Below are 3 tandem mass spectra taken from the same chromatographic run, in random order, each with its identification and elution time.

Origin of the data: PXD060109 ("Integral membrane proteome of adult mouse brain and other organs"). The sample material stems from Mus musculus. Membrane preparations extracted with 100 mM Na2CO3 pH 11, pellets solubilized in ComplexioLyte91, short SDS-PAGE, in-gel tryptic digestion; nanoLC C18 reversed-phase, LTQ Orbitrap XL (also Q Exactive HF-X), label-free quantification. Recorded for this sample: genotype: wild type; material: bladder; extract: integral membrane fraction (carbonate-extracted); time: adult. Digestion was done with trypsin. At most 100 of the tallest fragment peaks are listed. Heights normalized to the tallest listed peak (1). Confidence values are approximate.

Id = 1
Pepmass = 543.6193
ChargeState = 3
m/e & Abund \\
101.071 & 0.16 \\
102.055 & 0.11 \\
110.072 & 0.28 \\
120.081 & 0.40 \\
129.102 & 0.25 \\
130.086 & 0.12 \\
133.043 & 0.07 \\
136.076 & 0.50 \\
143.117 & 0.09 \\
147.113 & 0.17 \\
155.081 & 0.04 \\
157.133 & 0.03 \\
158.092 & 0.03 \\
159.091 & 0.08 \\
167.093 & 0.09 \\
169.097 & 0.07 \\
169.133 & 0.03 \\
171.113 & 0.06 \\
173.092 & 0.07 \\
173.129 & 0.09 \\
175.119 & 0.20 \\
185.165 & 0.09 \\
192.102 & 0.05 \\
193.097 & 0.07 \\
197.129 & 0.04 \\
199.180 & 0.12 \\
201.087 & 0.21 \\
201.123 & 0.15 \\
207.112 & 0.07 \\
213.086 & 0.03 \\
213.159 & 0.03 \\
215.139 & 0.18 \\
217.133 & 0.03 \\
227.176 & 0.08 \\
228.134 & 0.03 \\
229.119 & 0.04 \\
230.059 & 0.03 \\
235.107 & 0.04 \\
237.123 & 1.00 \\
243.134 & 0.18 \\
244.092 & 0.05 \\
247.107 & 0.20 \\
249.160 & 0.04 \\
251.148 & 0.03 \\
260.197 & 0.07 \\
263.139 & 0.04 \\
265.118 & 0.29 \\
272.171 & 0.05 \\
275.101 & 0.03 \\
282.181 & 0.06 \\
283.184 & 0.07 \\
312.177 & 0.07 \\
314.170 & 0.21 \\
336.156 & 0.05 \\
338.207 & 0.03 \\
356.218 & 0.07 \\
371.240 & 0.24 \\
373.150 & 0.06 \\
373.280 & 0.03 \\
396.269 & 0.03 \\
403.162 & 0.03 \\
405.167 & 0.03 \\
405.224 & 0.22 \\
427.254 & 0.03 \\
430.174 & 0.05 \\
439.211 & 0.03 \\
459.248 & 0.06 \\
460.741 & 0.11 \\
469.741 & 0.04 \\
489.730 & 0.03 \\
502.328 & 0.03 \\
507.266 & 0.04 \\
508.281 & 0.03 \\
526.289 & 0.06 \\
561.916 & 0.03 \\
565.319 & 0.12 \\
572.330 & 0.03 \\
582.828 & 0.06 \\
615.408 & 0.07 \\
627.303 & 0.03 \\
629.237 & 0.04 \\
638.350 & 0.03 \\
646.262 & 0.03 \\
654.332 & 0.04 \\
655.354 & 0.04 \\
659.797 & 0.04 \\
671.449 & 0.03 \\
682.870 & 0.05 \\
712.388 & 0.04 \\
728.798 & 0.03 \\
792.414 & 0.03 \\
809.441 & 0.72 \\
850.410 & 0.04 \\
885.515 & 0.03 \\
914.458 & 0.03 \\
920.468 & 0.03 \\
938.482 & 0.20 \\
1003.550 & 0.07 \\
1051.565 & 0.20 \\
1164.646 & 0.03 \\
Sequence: TYAEILEPFH(cam)PVR
Confidence in the match: strong
Peak annotations: 102.055 is imm(E), 110.072 is imm(H), 120.081 is imm(F), 136.076 is imm(Y), 158.092 is y1-17, 169.133 is int. PV-28, 173.092 is int. AE-28, 175.119 is y1, 197.129 is int. PV, 199.180 is int. IL-28, 201.087 is int. AE, 207.112 is int. YA-28, 215.139 is int. EI-28, 227.176 is int. IL, 235.107 is int. YA, 237.123 is a2, 243.134 is int. EI, 247.107 is b2-18, 265.118 is b2, 314.170 is int. AEI, 336.156 is b3, 338.207 is int. EIL-18, 356.218 is int. EIL, 371.240 is y3, 405.224 is y6^2+, 427.254 is int. AEIL, 439.211 is int. PFH(cam), 460.741 is y7-18^2+, 469.741 is y7^2+, 526.289 is y8^2+, 565.319 is y4, 582.828 is y9^2+, 638.350 is y10-18^2+, 682.870 is y11^2+, 712.388 is y5, 792.414 is y6-17, 809.441 is y6, 920.468 is y7-18, 938.482 is y7, 1051.565 is y8, 1164.646 is y9
RT: 103.4 min

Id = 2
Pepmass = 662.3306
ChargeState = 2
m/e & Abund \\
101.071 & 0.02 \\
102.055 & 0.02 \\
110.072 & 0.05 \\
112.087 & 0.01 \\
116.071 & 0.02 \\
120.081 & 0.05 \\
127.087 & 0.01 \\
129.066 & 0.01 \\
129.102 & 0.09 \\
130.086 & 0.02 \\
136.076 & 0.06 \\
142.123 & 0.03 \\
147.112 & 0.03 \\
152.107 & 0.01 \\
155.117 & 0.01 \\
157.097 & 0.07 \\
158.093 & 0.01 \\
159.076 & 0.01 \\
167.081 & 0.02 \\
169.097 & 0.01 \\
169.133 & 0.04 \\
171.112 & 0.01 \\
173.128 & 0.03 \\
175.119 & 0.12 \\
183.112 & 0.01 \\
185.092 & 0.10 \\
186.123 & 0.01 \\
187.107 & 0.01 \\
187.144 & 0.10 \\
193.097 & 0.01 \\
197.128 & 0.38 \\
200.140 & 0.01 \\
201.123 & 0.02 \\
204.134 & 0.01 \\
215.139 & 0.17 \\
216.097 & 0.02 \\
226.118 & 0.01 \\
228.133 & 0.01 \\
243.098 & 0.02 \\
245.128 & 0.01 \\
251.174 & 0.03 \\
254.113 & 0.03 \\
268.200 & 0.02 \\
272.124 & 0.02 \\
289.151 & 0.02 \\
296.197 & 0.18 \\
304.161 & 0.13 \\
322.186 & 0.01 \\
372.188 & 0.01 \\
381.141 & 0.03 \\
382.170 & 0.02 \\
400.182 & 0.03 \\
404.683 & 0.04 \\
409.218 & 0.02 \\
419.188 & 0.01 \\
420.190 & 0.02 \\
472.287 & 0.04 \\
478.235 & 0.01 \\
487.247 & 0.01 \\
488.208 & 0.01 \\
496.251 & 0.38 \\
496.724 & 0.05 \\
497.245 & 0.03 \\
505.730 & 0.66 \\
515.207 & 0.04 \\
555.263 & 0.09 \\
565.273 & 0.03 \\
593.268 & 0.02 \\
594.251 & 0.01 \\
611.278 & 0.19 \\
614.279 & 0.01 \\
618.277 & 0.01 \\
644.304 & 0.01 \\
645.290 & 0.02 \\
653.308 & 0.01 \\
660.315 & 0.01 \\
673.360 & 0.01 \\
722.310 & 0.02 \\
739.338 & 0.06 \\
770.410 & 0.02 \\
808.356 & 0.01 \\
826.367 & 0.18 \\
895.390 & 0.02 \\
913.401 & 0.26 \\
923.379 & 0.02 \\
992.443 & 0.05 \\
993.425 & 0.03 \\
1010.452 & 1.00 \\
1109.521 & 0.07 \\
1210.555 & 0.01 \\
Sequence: LTVPSSQN(deam)SSFR
Confidence in the match: very strong
Peak annotations: 101.071 is imm(Q), 112.087 is imm(R-17), 120.081 is imm(F), 157.097 is int. PS-28, 158.093 is y1-17, 167.081 is int. PS-18, 173.128 is int. TV-28, 175.119 is y1, 183.112 is int. TV-18, 185.092 is int. PS, 187.144 is a2, 197.128 is b2-18, 201.123 is int. TV, 215.139 is b2, 216.097 is int. SQ, 254.113 is int. PSS-18, 272.124 is int. PSS, 296.197 is b3-18, 322.186 is y2, 400.182 is int. PSSQ, 404.683 is y7-18^2+, 409.218 is y3, 478.235 is y4-18, 496.251 is y4, 496.724 is y9-18^2+, 505.730 is y9^2+, 515.207 is int. PSSQN(deam), 555.263 is y10^2+, 593.268 is y5-18, 594.251 is y5-17, 611.278 is y5, 722.310 is y6-17, 739.338 is y6, 808.356 is y7-18, 826.367 is y7, 895.390 is y8-18, 913.401 is y8, 992.443 is y9-18, 993.425 is y9-17, 1010.452 is y9, 1109.521 is y10
RT: 66.7 min

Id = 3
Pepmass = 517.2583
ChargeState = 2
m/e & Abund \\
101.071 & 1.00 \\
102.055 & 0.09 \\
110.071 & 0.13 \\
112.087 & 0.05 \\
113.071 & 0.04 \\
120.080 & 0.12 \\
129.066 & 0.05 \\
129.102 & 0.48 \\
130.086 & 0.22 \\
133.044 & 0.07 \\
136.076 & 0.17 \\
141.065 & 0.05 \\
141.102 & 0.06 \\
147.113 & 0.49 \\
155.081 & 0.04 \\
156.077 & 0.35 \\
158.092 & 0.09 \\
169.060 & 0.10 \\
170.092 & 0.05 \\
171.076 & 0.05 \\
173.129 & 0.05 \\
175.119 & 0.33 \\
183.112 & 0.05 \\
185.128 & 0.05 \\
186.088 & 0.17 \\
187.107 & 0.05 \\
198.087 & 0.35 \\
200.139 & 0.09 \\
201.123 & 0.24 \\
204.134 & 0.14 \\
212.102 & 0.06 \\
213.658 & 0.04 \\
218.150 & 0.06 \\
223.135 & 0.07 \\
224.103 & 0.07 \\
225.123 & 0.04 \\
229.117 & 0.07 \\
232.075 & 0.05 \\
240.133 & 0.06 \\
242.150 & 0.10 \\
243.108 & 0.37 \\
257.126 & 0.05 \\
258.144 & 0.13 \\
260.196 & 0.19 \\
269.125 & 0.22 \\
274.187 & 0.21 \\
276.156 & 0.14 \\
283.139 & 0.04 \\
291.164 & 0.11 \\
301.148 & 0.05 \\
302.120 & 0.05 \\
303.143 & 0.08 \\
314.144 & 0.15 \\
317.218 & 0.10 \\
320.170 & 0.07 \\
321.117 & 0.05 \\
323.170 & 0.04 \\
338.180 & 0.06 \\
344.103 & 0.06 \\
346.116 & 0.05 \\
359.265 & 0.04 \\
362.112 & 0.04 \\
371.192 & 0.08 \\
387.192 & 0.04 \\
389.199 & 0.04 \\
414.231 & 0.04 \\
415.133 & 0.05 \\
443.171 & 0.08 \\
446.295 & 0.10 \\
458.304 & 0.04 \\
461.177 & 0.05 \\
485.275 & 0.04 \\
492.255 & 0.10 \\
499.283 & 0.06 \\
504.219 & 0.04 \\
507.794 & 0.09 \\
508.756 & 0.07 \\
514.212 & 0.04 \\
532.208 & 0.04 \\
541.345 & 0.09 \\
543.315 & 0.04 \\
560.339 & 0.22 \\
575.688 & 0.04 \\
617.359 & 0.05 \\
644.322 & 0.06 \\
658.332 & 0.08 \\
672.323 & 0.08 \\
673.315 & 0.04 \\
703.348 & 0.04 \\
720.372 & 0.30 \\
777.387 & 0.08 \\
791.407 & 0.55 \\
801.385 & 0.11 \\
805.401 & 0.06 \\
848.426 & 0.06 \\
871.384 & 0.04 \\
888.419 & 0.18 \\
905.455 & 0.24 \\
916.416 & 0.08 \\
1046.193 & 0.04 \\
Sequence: (cam)-ANAC(cam)NSVIK
Confidence in the match: strong
Peak annotations: 101.071 is a1, 129.066 is b1, 129.102 is y1-18, 130.086 is y1-17, 133.044 is imm(C(cam)), 147.113 is y1, 243.108 is b2, 260.196 is y2, 283.139 is int. NSV-18, 301.148 is int. NSV, 314.144 is b3, 344.103 is int. C(cam)NS-18, 346.116 is int. NAC(cam), 359.265 is y3, 362.112 is int. C(cam)NS, 414.231 is int. NSVI, 446.295 is y4, 461.177 is int. C(cam)NSV, 543.315 is y5-17, 560.339 is y5, 703.348 is y6-17, 720.372 is y6, 791.407 is y7, 888.419 is y8-17, 905.455 is y8
RT: 30.8 min